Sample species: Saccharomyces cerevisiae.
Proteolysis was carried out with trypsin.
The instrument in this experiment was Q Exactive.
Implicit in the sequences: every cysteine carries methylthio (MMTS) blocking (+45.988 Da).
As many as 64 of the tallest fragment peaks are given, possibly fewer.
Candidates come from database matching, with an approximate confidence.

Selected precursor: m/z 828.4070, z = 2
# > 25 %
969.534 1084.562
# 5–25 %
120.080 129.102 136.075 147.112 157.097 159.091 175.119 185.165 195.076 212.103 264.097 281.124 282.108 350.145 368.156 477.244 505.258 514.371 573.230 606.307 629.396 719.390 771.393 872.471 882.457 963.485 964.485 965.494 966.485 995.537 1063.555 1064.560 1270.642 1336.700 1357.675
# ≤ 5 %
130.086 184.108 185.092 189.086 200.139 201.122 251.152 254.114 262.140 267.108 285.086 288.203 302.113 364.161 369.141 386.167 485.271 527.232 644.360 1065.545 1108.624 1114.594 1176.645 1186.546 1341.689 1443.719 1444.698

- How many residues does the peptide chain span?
  The peptide is 14 residues long.

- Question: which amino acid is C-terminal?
  Arginine [R].

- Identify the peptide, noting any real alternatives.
  NPSSWDPQDDLLLR (near certain, 99%)

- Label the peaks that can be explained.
  157.10 -> internal-PS-CO; 159.09 -> Imm-W; 175.12 -> y1; 184.11 -> a2; 185.09 -> internal-PS; 195.08 -> b2-NH3; 212.10 -> b2; 281.12 -> b3-H2O; 282.11 -> b3-NH3; 288.20 -> y2; 302.11 -> internal-WD; 368.16 -> b4-H2O; 369.14 -> b4-NH3; 386.17 -> b4; 485.27 -> y8^2+; 514.37 -> y4; 573.23 -> internal-PSSWD; 629.40 -> y5; 969.53 -> y8; 1084.56 -> y9; 1270.64 -> y10; 1357.68 -> y11; 1444.70 -> y12

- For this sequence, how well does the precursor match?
  Using the theoretical m/z of 828.4048, one obtains an error of +2.6 ppm.

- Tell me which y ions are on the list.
  y1, y2, y4, y5, y8, y9, y10, y11 and y12.